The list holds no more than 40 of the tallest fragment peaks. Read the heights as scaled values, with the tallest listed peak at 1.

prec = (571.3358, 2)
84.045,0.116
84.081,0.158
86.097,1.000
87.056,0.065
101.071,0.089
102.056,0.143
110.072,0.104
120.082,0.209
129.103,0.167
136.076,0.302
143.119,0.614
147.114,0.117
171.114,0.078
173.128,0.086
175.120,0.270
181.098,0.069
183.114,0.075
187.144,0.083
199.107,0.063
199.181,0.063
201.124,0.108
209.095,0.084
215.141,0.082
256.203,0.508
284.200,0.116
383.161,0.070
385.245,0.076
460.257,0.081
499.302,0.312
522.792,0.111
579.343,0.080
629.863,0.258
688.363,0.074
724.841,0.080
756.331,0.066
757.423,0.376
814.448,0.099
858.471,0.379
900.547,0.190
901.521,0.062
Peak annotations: 175.120 is y1 +R; 757.423 is y7; 858.471 is y8 +T; 171.114 is b1 +[Carbamidomethyl]-L; 284.200 is b2 +I; 385.245 is b3 +T; 143.119 is a1; 256.203 is a2; 181.098 is int TP-H2O; 187.144 is int IT-CO; 199.107 is int TP; 215.141 is int IT; 84.045 is imm. E-H2O; 86.097 is imm. L/I; 102.056 is imm. E
Match: [Carbamidomethyl]-LITPAVVSER, very low
Precursor neutral mass: 1140.657 Da

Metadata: Source organism: Homo sapiens. FFPE sections deparaffinized (xylene, ethanol series), lysed/reduced/alkylated at 99°C, trypsin digested, C18 desalted; EASY-nLC 1200 C18 75 min gradient on Q Exactive HF-X, DDA, HCD. Recorded for this sample: material: kidney biopsy, formalin-fixed paraffin-embedded; clinical group: focal segmental glomerulosclerosis (children). Digestion of the proteins employed trypsin. Fragmentation mode: HCD.